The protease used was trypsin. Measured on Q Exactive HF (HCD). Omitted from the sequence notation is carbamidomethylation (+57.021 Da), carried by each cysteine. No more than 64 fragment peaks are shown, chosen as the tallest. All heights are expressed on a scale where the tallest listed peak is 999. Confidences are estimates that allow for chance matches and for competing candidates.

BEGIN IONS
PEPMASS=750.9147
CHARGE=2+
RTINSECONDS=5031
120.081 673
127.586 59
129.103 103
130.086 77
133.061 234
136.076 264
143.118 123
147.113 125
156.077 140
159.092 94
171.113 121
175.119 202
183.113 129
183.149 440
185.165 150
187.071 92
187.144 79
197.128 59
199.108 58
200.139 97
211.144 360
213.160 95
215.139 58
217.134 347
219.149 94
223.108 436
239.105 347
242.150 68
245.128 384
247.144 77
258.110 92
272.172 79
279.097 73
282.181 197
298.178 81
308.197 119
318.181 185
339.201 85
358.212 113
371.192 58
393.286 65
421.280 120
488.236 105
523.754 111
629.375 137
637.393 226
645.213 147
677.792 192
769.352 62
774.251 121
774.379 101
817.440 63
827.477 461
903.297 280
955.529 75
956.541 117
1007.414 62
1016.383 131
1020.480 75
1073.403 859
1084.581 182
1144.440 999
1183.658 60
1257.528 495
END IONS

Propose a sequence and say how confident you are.
* AVFVEQPTPFLPR	99%

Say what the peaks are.
120.081 [Imm-F], 143.118 [a2+], 171.113 [b2+], 175.119 [y1+], 272.172 [y2+], 318.181 [b3+], 629.375 [y5+], 827.477 [y7+], 955.529 [y8+], 1084.581 [y9+], 1183.658 [y10+]